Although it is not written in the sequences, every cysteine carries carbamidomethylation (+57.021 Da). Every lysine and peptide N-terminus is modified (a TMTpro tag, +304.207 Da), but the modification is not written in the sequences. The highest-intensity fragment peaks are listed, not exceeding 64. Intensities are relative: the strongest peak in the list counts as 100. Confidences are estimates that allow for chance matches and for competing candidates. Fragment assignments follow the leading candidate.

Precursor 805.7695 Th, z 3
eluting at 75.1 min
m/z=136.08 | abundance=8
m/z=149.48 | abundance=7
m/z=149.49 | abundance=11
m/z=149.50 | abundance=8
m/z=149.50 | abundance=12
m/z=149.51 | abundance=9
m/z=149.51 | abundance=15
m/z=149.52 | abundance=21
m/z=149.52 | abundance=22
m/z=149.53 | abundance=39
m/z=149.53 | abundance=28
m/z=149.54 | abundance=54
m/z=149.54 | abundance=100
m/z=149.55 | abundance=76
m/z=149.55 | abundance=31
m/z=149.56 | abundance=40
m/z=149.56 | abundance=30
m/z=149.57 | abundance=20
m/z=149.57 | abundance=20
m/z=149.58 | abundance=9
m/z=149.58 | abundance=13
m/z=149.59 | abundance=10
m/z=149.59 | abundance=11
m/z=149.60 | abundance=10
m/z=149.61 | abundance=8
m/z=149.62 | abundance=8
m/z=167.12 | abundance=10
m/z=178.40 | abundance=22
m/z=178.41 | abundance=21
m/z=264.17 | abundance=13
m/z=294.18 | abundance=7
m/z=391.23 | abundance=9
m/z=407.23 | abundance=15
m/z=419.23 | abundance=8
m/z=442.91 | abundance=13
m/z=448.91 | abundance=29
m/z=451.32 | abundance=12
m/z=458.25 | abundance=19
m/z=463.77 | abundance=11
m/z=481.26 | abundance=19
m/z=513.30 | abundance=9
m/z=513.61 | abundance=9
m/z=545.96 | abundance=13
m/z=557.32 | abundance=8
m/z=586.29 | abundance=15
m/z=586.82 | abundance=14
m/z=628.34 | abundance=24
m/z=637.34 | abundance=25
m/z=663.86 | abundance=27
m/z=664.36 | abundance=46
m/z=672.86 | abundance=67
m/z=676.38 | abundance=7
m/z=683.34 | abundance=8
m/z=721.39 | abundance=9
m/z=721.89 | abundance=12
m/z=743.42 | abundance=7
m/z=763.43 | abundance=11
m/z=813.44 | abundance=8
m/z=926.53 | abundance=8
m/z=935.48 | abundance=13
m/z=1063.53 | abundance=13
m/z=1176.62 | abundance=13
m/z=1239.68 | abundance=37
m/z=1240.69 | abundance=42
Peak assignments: 458.25 y3; 557.32 y4; 743.42 y6; 1239.68 y11; 664.36 b4; 763.43 b5; 935.48 b7; 1063.53 b8; 1176.62 b9; 1240.69 y11 M+1
Peptide candidates:
#1 GSTNVGDQLPTGQLSVVPWR (probable)
Elemental formula: C100[13C]7H172N28[15N]2O33
Theoretical neutral mass: 2414.2879 Da
Mass error: -0.5 ppm
Bond coverage: 8 of 19
Taxon: Homo sapiens
Observed mass: 2414.287 Da

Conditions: The origin of the sample is Homo sapiens. Experimental condition: strain: HCT116; material: cell lysate; extract: soluble fraction after 48-58 °C heat gradient; multiplexed treatments: water control, O-acetyl-ADP-ribose, ADP-ribose, nicotinamide, NAD, AMP (1 mM each). enzyme=trypsin. Acquisition: HCD on Orbitrap Fusion Lumos.